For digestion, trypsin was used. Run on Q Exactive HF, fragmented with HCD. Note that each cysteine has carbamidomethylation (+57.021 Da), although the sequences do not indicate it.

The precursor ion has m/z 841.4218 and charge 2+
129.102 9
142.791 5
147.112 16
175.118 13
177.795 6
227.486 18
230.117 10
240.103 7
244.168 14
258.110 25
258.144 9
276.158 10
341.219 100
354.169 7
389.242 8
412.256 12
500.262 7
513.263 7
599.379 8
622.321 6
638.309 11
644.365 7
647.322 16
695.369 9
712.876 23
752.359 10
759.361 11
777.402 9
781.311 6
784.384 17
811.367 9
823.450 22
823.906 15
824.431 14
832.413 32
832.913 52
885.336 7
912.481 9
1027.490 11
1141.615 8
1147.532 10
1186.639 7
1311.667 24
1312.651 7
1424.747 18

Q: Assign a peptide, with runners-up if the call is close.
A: QEIGNLDKHEELEK, confident, 99%

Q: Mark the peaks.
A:
y(1)-18 129.102
y(1) 147.112
a(2) 230.117
b(2)-18 240.103
b(2) 258.110
y(2)-18 258.144
y(2) 276.158
b(3)-17 354.169
y(3) 389.242
y(4)-18 500.262
b(6)-17 638.309
y(5) 647.322
y(12)^2+ 712.876
b(7)-18 752.359
b(13)-18^2+ 759.361
y(13)^2+ 777.402
y(6) 784.384
parent-18^2+ 832.413
parent-17^2+ 832.913
y(7) 912.481
y(8) 1027.490
b(10)-17 1147.532
y(11) 1311.667
y(12) 1424.747